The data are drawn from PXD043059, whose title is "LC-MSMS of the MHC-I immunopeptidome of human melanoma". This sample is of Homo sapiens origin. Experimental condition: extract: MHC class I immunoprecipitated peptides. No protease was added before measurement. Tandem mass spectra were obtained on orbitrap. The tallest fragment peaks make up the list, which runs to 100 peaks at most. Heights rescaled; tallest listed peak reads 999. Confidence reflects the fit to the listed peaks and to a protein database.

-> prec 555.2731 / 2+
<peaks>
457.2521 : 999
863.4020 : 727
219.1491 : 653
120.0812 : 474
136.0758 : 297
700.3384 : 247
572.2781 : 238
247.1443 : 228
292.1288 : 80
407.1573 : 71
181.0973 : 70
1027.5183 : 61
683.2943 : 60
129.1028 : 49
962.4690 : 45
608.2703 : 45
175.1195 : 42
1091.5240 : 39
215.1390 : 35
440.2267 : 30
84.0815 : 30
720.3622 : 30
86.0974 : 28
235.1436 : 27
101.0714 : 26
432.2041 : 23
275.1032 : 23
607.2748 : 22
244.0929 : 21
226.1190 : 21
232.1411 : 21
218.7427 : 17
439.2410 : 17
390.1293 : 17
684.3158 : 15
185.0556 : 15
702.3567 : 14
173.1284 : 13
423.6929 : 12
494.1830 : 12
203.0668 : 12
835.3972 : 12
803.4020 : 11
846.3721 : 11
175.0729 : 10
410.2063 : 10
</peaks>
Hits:
1. FVYQDPQGR	confident, 99%
Elemental formula: C50H72N14O15
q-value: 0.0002
Protein: DNA damage-binding protein 1 (DDB1, Q16531)
Location: 180-188
Neutral mass: 1108.532 Da
Identified fragments:
ion	m/z
y_4	457.2521
y_7	863.4020
a_2	219.1491
imm F	120.0812
imm Y	136.0758
y_6	700.3384
y_5	572.2781
b_2	247.1443
int. YQ	292.1288
int. YQD	407.1573
y_8	962.4690
y_1	175.1195
y_4-NH3	440.2267
imm Q	101.0714
y_7^2	432.2041
int. QD	244.0929
int. PQ	226.1190
y_2	232.1411
y_4-H2O	439.2410
y_7-NH3^2	423.6929
y_7-NH3	846.3721
b_3	410.2063